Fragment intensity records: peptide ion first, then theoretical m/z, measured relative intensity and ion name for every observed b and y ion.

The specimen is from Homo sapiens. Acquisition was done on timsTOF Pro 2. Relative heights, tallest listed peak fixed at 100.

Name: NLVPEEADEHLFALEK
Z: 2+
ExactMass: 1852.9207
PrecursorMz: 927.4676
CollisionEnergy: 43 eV
m/z & 相対強度 & 帰属 \\
228.1343 & 50 & b2+ \\
276.1554 & 12 & y2+ \\
327.2027 & 100 & b3+ \\
389.2395 & 25 & y3+ \\
424.2554 & 10 & b4+ \\
460.2766 & 22 & y4+ \\
607.3450 & 44 & y5+ \\
682.3406 & 8 & b6+ \\
720.4291 & 9 & y6+ \\
753.3777 & 12 & b7+ \\
857.4880 & 19 & y7+ \\
868.4047 & 8 & b8+ \\
986.5306 & 10 & y8+ \\
1101.5575 & 8 & y9+ \\
1172.5946 & 4 & y10+ \\
1301.6372 & 5 & y11+ \\
1430.6798 & 4 & y12+ \\
1527.7325 & 6 & y13+ \\

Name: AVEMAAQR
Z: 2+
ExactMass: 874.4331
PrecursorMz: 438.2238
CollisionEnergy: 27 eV
m/z & 相対強度 & 帰属 \\
300.1554 & 17 & b3+ \\
303.1775 & 15 & y2+ \\
374.2146 & 24 & y3+ \\
431.1959 & 3 & b4+ \\
445.2518 & 36 & y4+ \\
576.2922 & 96 & y5+ \\
705.3348 & 100 & y6+ \\
804.4033 & 8 & y7+ \\

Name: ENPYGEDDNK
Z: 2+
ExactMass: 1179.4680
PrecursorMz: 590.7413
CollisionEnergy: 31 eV
m/z & 相対強度 & 帰属 \\
491.2096 & 86 & y4+ \\
620.2522 & 63 & y5+ \\
677.2737 & 100 & y6+ \\
840.3370 & 22 & y7+ \\
937.3898 & 71 & y8+ \\

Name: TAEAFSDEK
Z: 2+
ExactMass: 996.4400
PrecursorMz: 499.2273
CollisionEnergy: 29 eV
m/z & 相対強度 & 帰属 \\
276.1554 & 100 & y2+ \\
302.1347 & 48 & b3+ \\
373.1718 & 36 & b4+ \\
391.1823 & 30 & y3+ \\
478.2144 & 57 & y4+ \\
607.2722 & 26 & b6+ \\
625.2828 & 66 & y5+ \\
696.3199 & 86 & y6+ \\
825.3625 & 93 & y7+ \\
896.3996 & 11 & y8+ \\

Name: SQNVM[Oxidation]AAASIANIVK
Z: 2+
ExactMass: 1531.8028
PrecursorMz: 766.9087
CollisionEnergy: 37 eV
m/z & 相対強度 & 帰属 \\
216.0979 & 60 & b2+ \\
246.1812 & 32 & y2+ \\
330.1408 & 100 & b3+ \\
429.2092 & 66 & b4+ \\
473.3082 & 15 & y4+ \\
544.3453 & 25 & y5+ \\
576.2446 & 32 & b5+ \\
647.2817 & 20 & b6+ \\
657.4294 & 9 & y6+ \\
718.3188 & 33 & b7+ \\
744.4614 & 47 & y7+ \\
789.3560 & 49 & b8+ \\
815.4985 & 70 & y8+ \\
886.5356 & 30 & y9+ \\
957.5728 & 51 & y10+ \\
1104.6082 & 37 & y11+ \\
1317.7195 & 8 & y13+ \\

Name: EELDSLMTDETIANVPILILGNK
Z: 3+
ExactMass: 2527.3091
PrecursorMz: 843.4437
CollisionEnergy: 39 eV
m/z & 相対強度 & 帰属 \\
434.2867 & 100 & y8++ \\
574.2355 & 62 & b5+ \\
632.9030 & 63 & y12++ \\
657.4294 & 33 & y6+ \\
687.3196 & 28 & b6+ \\
770.5134 & 46 & y7+ \\
867.5662 & 72 & y8+ \\
966.6346 & 14 & y9+ \\
1080.6776 & 17 & y10+ \\
1163.4773 & 13 & b10+ \\

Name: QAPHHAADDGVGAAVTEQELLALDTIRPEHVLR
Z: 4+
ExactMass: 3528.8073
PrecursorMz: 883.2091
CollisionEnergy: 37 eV
m/z & 相対強度 & 帰属 \\
286.1404 & 15 & b5++ \\
434.2146 & 14 & b4+ \\
472.2045 & 35 & b9++ \\
500.7152 & 17 & b10++ \\
550.2494 & 55 & b11++ \\
560.8329 & 20 & y9++ \\
571.2736 & 14 & b5+ \\
578.7601 & 36 & b12++ \\
614.2787 & 46 & b13++ \\
618.3464 & 33 & y10++ \\
649.7972 & 100 & b14++ \\
674.8884 & 32 & y11++ \\
699.3315 & 5 & b15++ \\
710.4070 & 39 & y12++ \\
749.8553 & 29 & b16++ \\
766.9490 & 23 & y13++ \\
814.3766 & 5 & b17++ \\
823.4910 & 26 & y14++ \\
878.4059 & 21 & b18++ \\
888.0123 & 24 & y15++ \\
942.9272 & 22 & b19++ \\
943.4017 & 10 & b9+ \\
952.0416 & 15 & y16++ \\
999.4692 & 11 & b20++ \\
1016.5629 & 27 & y17++ \\
1067.0868 & 21 & y18++ \\
1116.6210 & 22 & y19++ \\
1152.1395 & 22 & y20++ \\
1187.6581 & 20 & y21++ \\
1216.1688 & 13 & y22++ \\

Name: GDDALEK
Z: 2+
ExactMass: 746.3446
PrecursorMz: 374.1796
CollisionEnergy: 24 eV
m/z & 相対強度 & 帰属 \\
276.1554 & 19 & y2+ \\
288.0826 & 37 & b3+ \\
359.1198 & 9 & b4+ \\
389.2395 & 55 & y3+ \\
460.2766 & 98 & y4+ \\
575.3035 & 100 & y5+ \\
690.3304 & 50 & y6+ \\

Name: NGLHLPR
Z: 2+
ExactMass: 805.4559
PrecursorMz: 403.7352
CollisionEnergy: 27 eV
m/z & 相対強度 & 帰属 \\
272.1717 & 47 & y2+ \\
285.1557 & 25 & b3+ \\
385.2558 & 100 & y3+ \\
422.2146 & 11 & b4+ \\
522.3147 & 83 & y4+ \\
635.3987 & 22 & y5+ \\
692.4202 & 11 & y6+ \\